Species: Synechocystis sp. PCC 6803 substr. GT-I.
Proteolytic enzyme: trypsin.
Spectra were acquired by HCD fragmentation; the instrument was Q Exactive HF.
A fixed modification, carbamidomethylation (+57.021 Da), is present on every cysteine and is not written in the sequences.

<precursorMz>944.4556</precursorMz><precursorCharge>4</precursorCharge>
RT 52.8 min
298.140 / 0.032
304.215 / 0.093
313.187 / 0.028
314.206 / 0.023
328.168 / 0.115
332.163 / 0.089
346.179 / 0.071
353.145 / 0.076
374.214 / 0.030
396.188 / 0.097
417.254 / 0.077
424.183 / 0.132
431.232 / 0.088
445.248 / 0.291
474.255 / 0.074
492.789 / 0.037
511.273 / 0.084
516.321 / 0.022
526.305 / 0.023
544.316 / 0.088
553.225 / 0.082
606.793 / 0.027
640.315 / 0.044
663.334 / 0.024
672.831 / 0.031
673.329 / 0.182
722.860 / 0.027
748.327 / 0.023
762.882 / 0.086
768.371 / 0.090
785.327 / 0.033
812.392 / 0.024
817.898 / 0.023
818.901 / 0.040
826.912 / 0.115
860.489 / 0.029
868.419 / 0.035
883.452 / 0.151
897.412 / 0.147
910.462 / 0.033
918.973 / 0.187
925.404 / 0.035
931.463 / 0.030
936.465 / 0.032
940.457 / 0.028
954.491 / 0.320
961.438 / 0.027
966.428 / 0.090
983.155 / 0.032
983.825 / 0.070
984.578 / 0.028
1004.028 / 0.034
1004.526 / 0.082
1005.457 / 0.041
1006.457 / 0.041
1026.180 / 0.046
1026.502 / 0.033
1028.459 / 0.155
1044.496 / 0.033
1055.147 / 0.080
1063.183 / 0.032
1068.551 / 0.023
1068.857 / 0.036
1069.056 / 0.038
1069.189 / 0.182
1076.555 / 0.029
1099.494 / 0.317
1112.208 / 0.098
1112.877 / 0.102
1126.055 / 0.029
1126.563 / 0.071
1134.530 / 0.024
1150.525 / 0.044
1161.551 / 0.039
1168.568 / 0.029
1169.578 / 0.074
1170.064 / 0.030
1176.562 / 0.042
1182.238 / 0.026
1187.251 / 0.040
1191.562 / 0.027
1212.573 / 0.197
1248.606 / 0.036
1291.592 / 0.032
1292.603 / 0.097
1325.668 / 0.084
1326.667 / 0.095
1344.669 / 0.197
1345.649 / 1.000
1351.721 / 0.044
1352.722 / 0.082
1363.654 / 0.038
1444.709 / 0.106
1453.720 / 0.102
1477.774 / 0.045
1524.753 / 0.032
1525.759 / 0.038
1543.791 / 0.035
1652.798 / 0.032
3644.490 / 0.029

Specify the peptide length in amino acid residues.
34 residues in total.

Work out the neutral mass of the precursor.
3773.793 Da, which is the difference m/z − 1.00728 multiplied by 4.

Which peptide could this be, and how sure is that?
ESGPAEEQRPLDQSDEVAALQAQLLAMEQEHQAR [high]

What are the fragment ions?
{"298.140": "int(PAE)", "313.187": "int(ALQ)", "353.145": "b4-18", "374.214": "y3", "424.183": "b5-18", "511.273": "y4", "553.225": "b6-18", "606.793": "y10^2", "640.315": "y5", "663.334": "y11^2", "762.882": "y13^2", "768.371": "y6", "817.898": "y14-18^2", "826.912": "y14^2", "883.452": "y15^2", "897.412": "y7", "910.462": "y16-17^2", "918.973": "y16^2", "925.404": "b17-18^2", "954.491": "y17^2", "961.438": "b18-17^2", "966.428": "b9-18", "983.155": "y26^3", "1004.028": "y18^2", "1005.457": "b19^2", "1028.459": "y8", "1068.551": "y19^2", "1068.857": "y28^3", "1069.056": "y19^2+i", "1099.494": "y9", "1126.055": "y20^2", "1126.563": "y20^2+i", "1134.530": "b31^3", "1161.551": "b22^2", "1169.578": "y21^2", "1176.562": "b11-18", "1212.573": "y10", "1291.592": "b12-18", "1325.668": "y11", "1326.667": "y11+i", "1453.720": "y12", "1524.753": "y13", "1525.759": "y13+i", "1652.798": "y14"}

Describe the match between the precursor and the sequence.
Computed m/z 944.4551, giving +0.5 ppm error.

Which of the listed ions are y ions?
y3, y4, y5, y6, y7, y8, y9, y10, y11, y12, y13, y14, y15, y16, y17, y18, y19, y20, y21, y26 and y28.